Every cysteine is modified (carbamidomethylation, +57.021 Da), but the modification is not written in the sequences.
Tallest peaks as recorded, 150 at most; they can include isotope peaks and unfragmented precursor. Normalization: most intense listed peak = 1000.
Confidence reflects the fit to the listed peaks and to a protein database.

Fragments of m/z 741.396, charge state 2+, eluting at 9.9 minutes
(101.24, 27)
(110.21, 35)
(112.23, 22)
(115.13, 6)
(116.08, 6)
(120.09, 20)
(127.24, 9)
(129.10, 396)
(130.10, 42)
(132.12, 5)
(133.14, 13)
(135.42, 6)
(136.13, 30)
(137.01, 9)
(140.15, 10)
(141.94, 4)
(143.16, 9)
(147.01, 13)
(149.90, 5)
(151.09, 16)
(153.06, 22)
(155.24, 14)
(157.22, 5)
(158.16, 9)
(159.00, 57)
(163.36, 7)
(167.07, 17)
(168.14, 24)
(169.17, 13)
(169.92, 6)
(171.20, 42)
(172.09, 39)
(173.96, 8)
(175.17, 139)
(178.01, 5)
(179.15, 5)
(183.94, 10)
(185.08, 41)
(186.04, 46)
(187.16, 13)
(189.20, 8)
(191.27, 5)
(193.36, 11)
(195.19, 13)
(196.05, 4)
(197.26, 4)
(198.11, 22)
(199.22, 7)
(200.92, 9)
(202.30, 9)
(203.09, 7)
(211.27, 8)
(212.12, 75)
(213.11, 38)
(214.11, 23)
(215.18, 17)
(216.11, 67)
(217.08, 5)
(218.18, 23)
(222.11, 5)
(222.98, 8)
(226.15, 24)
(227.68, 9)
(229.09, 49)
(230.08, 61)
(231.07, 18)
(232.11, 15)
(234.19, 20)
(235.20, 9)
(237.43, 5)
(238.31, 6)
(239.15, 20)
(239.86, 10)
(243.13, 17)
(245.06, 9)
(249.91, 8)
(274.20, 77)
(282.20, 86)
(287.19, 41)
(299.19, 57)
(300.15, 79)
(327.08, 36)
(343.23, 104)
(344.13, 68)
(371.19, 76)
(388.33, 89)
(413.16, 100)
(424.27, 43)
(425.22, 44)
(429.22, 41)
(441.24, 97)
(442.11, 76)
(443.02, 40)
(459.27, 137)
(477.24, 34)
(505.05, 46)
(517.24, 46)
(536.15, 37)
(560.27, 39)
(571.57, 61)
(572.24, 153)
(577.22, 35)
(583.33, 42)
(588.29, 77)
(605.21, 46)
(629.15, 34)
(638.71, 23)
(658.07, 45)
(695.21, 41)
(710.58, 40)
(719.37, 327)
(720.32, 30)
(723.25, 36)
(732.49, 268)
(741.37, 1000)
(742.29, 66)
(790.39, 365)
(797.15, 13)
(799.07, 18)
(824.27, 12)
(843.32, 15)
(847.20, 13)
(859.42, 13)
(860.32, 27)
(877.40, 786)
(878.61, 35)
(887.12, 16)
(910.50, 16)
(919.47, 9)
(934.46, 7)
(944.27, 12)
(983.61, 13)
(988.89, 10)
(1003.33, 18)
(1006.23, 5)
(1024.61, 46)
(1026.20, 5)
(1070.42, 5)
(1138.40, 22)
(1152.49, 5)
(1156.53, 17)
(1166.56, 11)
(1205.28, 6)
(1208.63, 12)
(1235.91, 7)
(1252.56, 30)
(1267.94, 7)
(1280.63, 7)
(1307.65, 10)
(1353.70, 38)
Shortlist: {"KTNNFSAFLANVR": 0.99}
Chemical formula: C66H104N20O19
Monoisotopic mass: 1480.7787 Da
Share of listed intensity explained: 42%
Bond coverage: 12 of 12
Observed mass: 1480.777 Da
Residues whose order the peaks leave open: none
Explained peaks:
  175.17 y1 +R
  274.20 y2 +V
  388.33 y3 +N
  459.27 y4 +A
  572.24 y5 +L
  719.37 y6 +F
  790.39 y7 +A
  877.40 y8 +S
  1024.61 y9 +F
  1252.56 y11 +NN
  1353.70 y12 +T
  230.08 b2 +KT
  344.13 b3 +N
  605.21 b5 +NF
  371.19 y3-NH3
  860.32 y8-NH3
  212.12 b2-H2O
  327.08 b3-NH3
  588.29 b5-NH3
  577.22 a5
  441.24 y4-H2O or b4-NH3
  732.49 p-H2O^2+
  120.09 Imm-F
  720.32 y6 iso1

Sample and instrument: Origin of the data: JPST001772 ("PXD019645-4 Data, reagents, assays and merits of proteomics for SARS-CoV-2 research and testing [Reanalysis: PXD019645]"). Protease for the digest: trypsin. Analysis was carried out on Orbitrap Fusion Lumos. Expect fragment mass errors of up to 0.5 m/z.